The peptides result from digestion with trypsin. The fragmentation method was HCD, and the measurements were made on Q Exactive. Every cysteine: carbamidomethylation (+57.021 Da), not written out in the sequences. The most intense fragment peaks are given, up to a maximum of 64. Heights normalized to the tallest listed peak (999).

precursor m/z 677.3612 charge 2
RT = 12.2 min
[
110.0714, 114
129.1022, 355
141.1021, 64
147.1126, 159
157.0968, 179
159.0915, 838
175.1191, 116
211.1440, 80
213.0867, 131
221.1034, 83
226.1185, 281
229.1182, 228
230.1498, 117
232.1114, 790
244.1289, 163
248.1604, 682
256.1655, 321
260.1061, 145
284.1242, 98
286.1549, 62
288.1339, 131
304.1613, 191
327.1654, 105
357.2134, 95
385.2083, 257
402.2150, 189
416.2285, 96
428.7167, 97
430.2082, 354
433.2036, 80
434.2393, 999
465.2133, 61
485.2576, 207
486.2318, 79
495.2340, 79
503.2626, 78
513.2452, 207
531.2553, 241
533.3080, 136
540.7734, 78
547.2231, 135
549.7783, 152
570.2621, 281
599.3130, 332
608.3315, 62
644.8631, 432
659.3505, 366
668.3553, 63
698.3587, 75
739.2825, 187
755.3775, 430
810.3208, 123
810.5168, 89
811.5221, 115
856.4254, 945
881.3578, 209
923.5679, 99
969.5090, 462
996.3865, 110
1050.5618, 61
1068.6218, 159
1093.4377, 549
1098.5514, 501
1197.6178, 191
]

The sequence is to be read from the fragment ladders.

Given a precursor m/z of 677.3612 and a charge of 2+, the neutral mass equals 1352.708 Da.

y-ion ladder, read starting at the C-terminus, from H2O plus a proton (19.018):
y1 175.1191: +156.1013 = R
y2 304.1613: +129.0422 = E
y3 433.2036: +129.0423 = E
y4 570.2621: +137.0585 = H
y5 698.3587: +128.0966 = K
y6 755.3775: +57.0188 = G
y7 856.4254: +101.0479 = T
y8 969.5090: +113.0836 = L/I
y9 1098.5514: +129.0424 = E
y10 1197.6178: +99.0664 = V
Taking the last y ion from MH+ leaves 156.10 = a gap that fits R, or G + V (order open)

b-ion series, N-terminus onward, starting at 1.007 (a proton):
b? 157.0968: +156.0895 = a gap that fits R, or G + V (order open)
b? 256.1655: +99.0687 = V
b? 385.2083: +129.0428 = E
b? 1050.5618: +665.3535 = an unresolved gap
Final b -> MH+ less water: 285.14 = a gap that fits E + R, or V + W (order open)

Result: [156.0895]VELTGKHEER, incomplete where a mass is shown. Each L may be isoleucine.

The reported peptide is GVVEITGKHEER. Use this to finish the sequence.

156.0895: GV, 156.090 by calculation
The whole peptide comes to 1352.705 Da, against 1352.708 measured.

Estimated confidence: 99%
Ions assigned: 110.0714 = immonium H, 129.1022 = a2, 157.0968 = b2, 175.1191 = y1, 256.1655 = b3, 304.1613 = y2, 357.2134 = a4, 385.2083 = b4, 428.7167 = y7²⁺, 433.2036 = y3, 485.2576 = y8²⁺, 540.7734 = y9-H2O²⁺, 549.7783 = y9²⁺, 570.2621 = y4, 599.3130 = y10²⁺, 668.3553 = precursor-H2O²⁺, 698.3587 = y5, 755.3775 = y6, 856.4254 = y7, 969.5090 = y8, 1050.5618 = b10, 1098.5514 = y9, 1197.6178 = y10